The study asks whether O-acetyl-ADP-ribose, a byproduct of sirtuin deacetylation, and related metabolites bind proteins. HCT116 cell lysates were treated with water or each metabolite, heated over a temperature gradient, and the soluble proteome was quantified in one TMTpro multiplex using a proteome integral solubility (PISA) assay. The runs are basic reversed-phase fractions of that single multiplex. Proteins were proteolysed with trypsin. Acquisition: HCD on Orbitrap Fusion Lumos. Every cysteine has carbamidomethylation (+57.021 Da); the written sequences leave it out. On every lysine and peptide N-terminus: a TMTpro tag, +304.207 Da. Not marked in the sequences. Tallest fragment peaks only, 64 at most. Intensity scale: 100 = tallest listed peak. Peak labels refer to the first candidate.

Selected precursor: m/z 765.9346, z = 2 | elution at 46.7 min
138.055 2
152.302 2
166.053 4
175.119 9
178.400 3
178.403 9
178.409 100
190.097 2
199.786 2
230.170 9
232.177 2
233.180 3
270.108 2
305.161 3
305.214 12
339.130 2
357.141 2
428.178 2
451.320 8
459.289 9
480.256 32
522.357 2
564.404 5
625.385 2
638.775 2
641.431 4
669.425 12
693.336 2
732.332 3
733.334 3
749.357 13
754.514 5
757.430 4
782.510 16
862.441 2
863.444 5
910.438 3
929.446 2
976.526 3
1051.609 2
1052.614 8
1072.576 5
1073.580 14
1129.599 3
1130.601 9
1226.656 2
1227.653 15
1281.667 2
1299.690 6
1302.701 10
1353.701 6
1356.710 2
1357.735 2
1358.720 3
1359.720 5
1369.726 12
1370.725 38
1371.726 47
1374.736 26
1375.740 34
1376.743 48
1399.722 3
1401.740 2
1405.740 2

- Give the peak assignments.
  m/z 175.119: y1
m/z 480.256: y4
m/z 749.357: y7
m/z 862.441: y8
m/z 1072.576: y10
m/z 1129.599: y11
m/z 459.289: b2
m/z 669.425: b4
m/z 782.510: b5
m/z 1051.609: b8
m/z 305.161: y2-17
m/z 732.332: y7-17
m/z 641.431: a4
m/z 754.514: a5
m/z 305.214: cleaved tag

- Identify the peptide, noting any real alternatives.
  PGPLLPGDSAFR
Chance of being right: 0.99

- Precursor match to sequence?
  theoretical_mz=765.9336; error=+1.3 ppm.

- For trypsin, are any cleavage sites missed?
  No missed cleavages.

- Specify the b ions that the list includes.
  b2, b4, b5 and b8.